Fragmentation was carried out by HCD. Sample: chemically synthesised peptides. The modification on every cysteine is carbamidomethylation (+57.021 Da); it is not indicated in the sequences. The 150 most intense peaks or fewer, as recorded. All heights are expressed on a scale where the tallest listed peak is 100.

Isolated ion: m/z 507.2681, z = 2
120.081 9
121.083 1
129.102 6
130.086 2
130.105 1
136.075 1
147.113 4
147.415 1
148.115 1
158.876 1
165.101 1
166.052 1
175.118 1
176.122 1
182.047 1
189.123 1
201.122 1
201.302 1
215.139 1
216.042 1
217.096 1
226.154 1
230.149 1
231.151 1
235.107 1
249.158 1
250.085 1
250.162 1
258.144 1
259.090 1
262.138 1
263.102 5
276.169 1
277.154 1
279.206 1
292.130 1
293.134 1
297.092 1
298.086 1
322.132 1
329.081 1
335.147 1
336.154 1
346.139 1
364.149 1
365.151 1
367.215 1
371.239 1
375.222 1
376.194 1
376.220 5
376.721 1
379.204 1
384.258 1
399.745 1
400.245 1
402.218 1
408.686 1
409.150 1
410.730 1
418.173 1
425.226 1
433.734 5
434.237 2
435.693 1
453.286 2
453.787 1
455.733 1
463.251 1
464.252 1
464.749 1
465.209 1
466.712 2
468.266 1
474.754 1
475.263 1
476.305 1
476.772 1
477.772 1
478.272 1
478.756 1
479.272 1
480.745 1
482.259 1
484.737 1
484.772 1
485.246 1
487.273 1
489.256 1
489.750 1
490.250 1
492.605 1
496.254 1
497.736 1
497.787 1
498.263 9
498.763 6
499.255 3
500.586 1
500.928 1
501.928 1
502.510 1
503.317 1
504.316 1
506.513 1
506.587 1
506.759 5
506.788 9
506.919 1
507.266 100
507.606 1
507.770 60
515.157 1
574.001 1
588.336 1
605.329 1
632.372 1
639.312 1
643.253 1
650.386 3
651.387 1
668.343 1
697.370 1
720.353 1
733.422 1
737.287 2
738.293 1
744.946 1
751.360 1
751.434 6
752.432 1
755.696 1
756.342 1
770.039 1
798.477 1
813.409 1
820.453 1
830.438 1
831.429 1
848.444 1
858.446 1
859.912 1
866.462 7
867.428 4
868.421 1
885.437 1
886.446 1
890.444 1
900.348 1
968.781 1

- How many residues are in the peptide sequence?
  The peptide is 8 residues long.

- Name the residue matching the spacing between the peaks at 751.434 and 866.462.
  Peak-to-peak difference 115.028; matches aspartate (D), residue mass 115.027.

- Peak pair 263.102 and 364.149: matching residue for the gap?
  The match is threonine (T): gap 101.047, residue mass 101.048.

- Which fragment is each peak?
  m/z 147.113: y_1 +K
m/z 262.138: y_2 +D
m/z 375.222: y_3 +L
m/z 503.317: y_4 +K
m/z 650.386: y_5 +F
m/z 751.434: y_6 +T
m/z 376.220: y_6++
m/z 866.462: y_7 +D
m/z 433.734: y_7++
m/z 263.102: b_2 +FD
m/z 364.149: b_3 +T
m/z 639.312: b_5 +FK
m/z 867.428: b_7 +LD
m/z 129.102: y_1-H2O
m/z 130.086: y_1-NH3
m/z 632.372: y_5-H2O
m/z 733.422: y_6-H2O
m/z 367.215: y_6-H2O++
m/z 848.444: y_7-H2O
m/z 346.139: b_3-H2O
m/z 235.107: a_2
m/z 498.263: prec-H2O++
m/z 507.266: prec++
m/z 276.169: int. FK
m/z 120.081: immonium F
m/z 121.083: immonium F isotope
m/z 130.105: y_1-H2O isotope
m/z 148.115: y_1 isotope
m/z 365.151: b_3 isotope
m/z 376.721: y_6++ isotope
m/z 434.237: y_7++ isotope
m/z 498.763: prec-H2O++ isotope
m/z 504.316: y_4 isotope
m/z 507.770: prec++ isotope
m/z 651.387: y_5 isotope
m/z 752.432: y_6 isotope

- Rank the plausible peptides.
  FDTFKLDK, very strong

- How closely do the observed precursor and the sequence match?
  Error -1.3 ppm vs. calculated m/z 507.2687.

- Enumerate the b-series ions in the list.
  b2, b3, b5 and b7.

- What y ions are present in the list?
  y1, y2, y3, y4, y5, y6 and y7.

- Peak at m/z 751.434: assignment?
  The peak at m/z 751.434 is assigned to y_6, which represents the last 6 residues (TFKLDK), charge 1+.